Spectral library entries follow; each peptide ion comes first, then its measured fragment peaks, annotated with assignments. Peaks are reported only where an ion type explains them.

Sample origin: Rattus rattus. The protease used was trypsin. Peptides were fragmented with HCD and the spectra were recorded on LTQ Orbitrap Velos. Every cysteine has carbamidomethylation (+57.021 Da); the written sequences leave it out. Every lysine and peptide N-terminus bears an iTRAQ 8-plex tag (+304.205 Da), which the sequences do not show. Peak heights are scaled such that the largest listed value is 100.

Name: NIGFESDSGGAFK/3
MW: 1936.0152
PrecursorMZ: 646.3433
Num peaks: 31
102.05 10 imm. E
145.06 5 int. SG
175.07 3 int. SD-CO
177.10 14 int. GF-CO
185.06 5 int. SD-H2O
202.08 10 int. SGG
203.07 9 int. SD
205.10 8 int. GF
249.12 4 int. FE-CO
272.09 4 int. SDS-H2O
277.12 7 int. FE
290.10 3 int. SDS
299.69 4 y2(2+)
305.21 6 tag ion
334.14 3 int. GFE
391.26 7 a1
419.25 100 b1
451.31 60 y1
504.34 20 a2
532.33 29 b2
572.33 3 b3-NH3
589.36 75 b3
598.38 29 y2
669.42 5 y3
708.43 16 y4-H2O
726.44 5 y4
736.42 29 b4
783.46 5 y5
837.47 3 a5
865.47 17 b5
1067.52 3 b7
Confidence in the match: high

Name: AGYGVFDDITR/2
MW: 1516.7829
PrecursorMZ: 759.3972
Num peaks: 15
112.09 16 imm. R-NH3
136.08 73 imm. Y
158.09 39 y1-NH3
175.12 100 y1
259.14 35 y2-NH3
276.17 17 y2
278.11 23 int. GYG
376.25 26 b1
378.13 36 int. FDD
389.25 38 y3
433.27 14 b2
504.28 19 y4
568.33 6 a3
596.33 6 b3
653.35 10 b4
Confidence in the match: high

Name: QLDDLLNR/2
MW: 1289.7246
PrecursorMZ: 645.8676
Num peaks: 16
101.07 9 imm. Q
112.09 21 imm. R-NH3
158.09 34 y1-NH3
175.12 100 y1
272.14 56 y2-NH3
289.16 17 y2
305.21 8 tag ion
344.15 54 int. LDD
385.22 12 y3-NH3
402.25 14 y3
433.27 45 b1
498.30 9 y4-NH3
515.33 53 y4
630.36 16 y5
661.38 8 b3
776.41 16 b4
Confidence in the match: high

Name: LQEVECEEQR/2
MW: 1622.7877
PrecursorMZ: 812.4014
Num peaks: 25
101.07 10 imm. Q
102.06 18 imm. E
112.09 12 imm. R-NH3
133.04 18 imm. C(cam)
158.09 30 y1-NH3
175.12 85 y1
286.15 34 y2-NH3
303.18 100 y2
305.21 20 tag ion
357.18 11 int. QEV
390.30 21 a1
401.11 19 int. ECE-H2O
418.29 79 b1
419.12 26 int. ECE
432.22 31 y3
546.35 31 b2
561.26 11 y4
647.40 11 a3
675.39 42 b3
721.29 40 y5
774.46 10 b4
832.33 10 y6-H2O
850.34 19 y6
949.40 26 y7
1078.45 11 y8
Confidence in the match: high

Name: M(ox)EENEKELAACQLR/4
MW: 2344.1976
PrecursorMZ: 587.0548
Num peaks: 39
102.06 37 imm. E
133.04 6 imm. C(cam)
158.09 5 y1-NH3
175.12 25 y1
226.08 9 int. EN-H2O
232.08 6 int. AC
241.08 8 int. EE-H2O
244.09 9 int. EN
259.09 6 int. EE
288.20 7 y2
289.10 12 int. CQ
303.11 5 int. AAC
305.21 30 tag ion
360.14 5 int. ACQ
416.26 13 y3
452.25 54 b1
517.29 11 b2-CH4SO
544.34 6 int. EK-H2O
553.29 5 a2
562.35 15 int. EK
576.29 36 y4
581.29 33 b2
646.33 8 b3-CH4SO
647.33 71 y5
684.85 7 b6-NH3(2+)
693.36 15 b6(2+)
696.90 12 y9(2+)
710.33 15 b3
718.37 100 y6
757.88 28 b7(2+)
760.38 8 b4-CH4SO
805.43 6 b8-H2O(2+)
818.44 7 y11(2+)
824.38 14 b4
831.45 40 y7
889.42 7 b5-CH4SO
942.49 7 y8-H2O
953.42 10 b5
960.49 29 y8
Confidence in the match: high